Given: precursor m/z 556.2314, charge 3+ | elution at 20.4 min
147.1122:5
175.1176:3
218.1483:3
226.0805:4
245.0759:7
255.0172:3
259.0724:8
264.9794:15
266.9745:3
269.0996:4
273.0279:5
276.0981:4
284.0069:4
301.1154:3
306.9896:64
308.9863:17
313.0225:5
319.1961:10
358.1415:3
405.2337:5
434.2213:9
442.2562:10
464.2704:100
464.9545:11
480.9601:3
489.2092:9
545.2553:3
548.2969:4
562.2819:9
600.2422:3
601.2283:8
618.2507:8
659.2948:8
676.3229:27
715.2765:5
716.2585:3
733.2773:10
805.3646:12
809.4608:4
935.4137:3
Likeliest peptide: QM(ox)VNEDEENQDTAK
Match confidence: 0.99
Calculated monoisotopic mass: 1665.6788 Da; Error: -3.9 ppm
Annotated peaks:
y1 147.1122
y2 218.1483
b2-NH3 259.0724
b2 276.0981
y3 319.1961
b3-NH3 358.1415
y4 434.2213
b4 489.2092
y5-NH3 545.2553
y5 562.2819
b5-H2O 600.2422
b5-NH3 601.2283
b5 618.2507
y6-NH3 659.2948
y6 676.3229
b6-NH3 716.2585
b6 733.2773
y7 805.3646

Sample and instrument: The analysed material came from Homo sapiens. Enzymatic digestion was performed using trypsin. Note that fragmentation was by HCD.